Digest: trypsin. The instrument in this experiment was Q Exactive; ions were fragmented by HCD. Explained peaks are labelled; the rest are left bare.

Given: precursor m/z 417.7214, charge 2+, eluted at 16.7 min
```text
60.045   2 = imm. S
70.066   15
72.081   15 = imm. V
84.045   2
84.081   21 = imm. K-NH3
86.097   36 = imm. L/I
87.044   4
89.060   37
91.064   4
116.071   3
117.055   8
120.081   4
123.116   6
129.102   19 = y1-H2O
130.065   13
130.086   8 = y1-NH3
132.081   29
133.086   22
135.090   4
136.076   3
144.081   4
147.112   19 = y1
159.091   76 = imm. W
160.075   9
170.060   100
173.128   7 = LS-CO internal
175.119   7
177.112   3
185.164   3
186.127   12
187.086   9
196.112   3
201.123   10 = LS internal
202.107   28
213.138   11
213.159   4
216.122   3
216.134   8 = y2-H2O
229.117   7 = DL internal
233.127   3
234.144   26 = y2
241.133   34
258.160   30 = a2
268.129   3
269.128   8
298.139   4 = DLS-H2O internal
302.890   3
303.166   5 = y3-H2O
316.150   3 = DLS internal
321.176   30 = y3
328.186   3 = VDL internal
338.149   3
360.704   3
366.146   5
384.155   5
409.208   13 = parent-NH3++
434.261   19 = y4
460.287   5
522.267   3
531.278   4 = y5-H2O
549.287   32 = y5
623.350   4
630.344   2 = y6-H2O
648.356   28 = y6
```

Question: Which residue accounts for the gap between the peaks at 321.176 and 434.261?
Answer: The gap amounts to 113.085; the matching residue is leucine or isoleucine (L/I) at residue mass 113.084.

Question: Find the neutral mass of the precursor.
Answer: That works out to 833.428 Da: (m/z − 1.00728) × 2.

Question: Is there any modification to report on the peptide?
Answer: Negative.

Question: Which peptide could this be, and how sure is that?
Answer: WVDLSSK
P(correct): 99%
Close rivals: nothing close

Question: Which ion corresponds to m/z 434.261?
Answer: The ion y4 accounts for m/z 434.261: the last 4 residues (LSSK), charge 1+.

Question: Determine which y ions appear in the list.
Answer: y1, y2, y3, y4, y5 and y6.

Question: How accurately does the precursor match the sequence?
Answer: Expected m/z 417.7214; deviation -0.1 ppm.